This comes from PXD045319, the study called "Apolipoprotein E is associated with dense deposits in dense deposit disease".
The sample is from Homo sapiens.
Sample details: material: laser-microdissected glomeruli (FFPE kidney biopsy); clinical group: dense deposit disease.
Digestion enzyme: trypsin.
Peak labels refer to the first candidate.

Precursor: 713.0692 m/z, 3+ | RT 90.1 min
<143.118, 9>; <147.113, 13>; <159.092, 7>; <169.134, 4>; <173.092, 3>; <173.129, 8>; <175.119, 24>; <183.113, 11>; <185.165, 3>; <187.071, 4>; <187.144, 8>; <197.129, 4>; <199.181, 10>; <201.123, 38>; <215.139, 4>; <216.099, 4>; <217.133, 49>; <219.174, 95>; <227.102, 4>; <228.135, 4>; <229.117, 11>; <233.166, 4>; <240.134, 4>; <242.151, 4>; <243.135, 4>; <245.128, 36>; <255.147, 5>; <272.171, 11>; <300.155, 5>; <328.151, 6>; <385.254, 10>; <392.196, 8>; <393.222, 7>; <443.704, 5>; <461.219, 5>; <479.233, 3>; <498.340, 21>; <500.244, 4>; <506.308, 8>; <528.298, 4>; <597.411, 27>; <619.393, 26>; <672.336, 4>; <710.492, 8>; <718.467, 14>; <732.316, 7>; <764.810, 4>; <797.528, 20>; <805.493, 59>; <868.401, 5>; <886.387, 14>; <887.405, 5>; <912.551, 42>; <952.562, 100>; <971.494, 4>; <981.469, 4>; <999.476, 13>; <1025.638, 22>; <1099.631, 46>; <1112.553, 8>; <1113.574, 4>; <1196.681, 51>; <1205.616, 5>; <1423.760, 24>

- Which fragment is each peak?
  912.55 (y8), 597.41 (y5), 175.12 (y1), 1025.64 (y9), 498.34 (y4), 797.53 (y7), 886.39 (b9), 999.48 (b10), 272.17 (y2), 385.25 (y3), 1112.55 (b11), 710.49 (y6), 732.32 (b7), 328.15 (b3), 255.15 (y2-NH3), 300.16 (a3), 227.10 (b2), 981.47 (b10-H2O)

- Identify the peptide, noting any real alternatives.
  PETPYSGPGLLIDSLVLLPR
Reliability: 99%
Not ruled out: none

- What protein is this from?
  Laminin subunit beta-2 (LAMB2, P55268), residues 704 to 723.